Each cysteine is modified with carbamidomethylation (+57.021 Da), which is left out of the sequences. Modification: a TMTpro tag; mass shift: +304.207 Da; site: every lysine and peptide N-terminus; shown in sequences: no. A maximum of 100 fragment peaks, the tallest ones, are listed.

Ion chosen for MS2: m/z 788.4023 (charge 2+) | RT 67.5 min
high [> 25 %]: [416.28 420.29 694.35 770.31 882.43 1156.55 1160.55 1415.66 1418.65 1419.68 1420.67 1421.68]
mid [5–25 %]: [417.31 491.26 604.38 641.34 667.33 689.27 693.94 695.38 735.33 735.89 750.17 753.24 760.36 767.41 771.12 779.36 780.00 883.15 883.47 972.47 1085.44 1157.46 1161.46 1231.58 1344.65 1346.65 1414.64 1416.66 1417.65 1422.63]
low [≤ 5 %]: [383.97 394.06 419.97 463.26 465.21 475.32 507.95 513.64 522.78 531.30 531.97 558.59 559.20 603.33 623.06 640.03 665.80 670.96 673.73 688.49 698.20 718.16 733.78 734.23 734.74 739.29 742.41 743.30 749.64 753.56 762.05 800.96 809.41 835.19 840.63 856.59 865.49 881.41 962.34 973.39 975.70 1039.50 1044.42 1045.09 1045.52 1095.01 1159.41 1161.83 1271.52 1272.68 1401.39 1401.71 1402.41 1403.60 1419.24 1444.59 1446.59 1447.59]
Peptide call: DALYDYDAIGR, near certain
Modifications: only the fixed ones
Error: -0.1 ppm
Intensity explained: 50%
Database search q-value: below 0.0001
Precursor neutral mass: 1574.790 Da
Matched peaks: 416.28 = y4; 417.31 = y4 M+1; 420.29 = b1; 463.26 = a2; 491.26 = b2; 531.30 = y5; 604.38 = b3; 694.35 = y6; 695.38 = y6 M+1; 767.41 = b4; 779.36 = precursor-H2O++; 809.41 = y7; 882.43 = b5; 972.47 = y8; 973.39 = y8 M+1; 1085.44 = y9; 1156.55 = y10; 1157.46 = y10 M+1; 1160.55 = b7; 1161.46 = b7 M+1; 1231.58 = b8; 1344.65 = b9; 1401.71 = b10

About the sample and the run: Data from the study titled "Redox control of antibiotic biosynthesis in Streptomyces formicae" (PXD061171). Organism(s): Streptomyces formicae. Sample details: material: whole-cell biomass; medium: SFM agar; time: 5 days growth. Proteolysis: trypsin. Data were collected with CID fragmentation on Orbitrap Eclipse. Low-resolution MS/MS; allow 0.5 m/z on fragment masses.